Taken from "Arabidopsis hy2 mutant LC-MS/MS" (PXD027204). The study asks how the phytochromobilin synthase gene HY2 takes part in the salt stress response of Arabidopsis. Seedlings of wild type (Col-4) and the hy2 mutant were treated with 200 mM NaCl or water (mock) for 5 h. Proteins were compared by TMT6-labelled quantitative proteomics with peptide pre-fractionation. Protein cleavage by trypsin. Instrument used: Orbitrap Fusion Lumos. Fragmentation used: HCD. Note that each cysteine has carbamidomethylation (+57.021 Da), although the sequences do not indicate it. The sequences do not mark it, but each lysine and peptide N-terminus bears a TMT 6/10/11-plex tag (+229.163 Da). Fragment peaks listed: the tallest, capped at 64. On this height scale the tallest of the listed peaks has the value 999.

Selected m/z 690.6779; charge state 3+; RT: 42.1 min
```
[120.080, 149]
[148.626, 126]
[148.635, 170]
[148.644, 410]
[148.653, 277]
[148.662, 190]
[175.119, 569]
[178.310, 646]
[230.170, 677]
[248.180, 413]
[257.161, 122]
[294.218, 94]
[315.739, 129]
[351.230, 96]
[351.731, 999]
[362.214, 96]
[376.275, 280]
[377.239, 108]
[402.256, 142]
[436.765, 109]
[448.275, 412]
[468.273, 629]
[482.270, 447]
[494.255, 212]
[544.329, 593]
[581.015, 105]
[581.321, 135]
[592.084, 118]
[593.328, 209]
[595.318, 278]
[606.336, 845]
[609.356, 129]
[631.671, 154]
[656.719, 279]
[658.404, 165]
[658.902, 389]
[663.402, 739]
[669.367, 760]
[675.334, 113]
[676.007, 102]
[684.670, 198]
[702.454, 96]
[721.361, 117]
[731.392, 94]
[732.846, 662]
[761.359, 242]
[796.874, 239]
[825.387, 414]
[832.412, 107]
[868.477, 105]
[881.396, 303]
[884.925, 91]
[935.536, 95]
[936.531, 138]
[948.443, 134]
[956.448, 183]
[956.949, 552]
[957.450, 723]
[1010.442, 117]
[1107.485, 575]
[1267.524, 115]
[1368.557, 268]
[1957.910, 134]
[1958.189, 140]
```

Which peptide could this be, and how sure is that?
KDTCPECDGAGFVR
Estimated confidence: 99%
Other candidates: nothing close

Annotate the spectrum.
120.080 [imm F] | 175.119 [y1] | 230.170 [intact tag] | 257.161 [y2-NH3] | 294.218 [b1++] | 351.731 [b2++] | 402.256 [b3++] | 482.270 [b4++] | 595.318 [b6++] | 606.336 [y6] | 675.334 [b7++] | 684.670 [p-H2O+++] | 702.454 [b2] | 721.361 [y7] | 732.846 [b8++] | 761.359 [b9++] | 796.874 [b10++] | 825.387 [b11++] | 881.396 [y8] | 1010.442 [y9] | 1107.485 [y10] | 1267.524 [y11] | 1368.557 [y12]

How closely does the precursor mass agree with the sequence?
With a calculated m/z of 690.6765, the error comes to +2.1 ppm.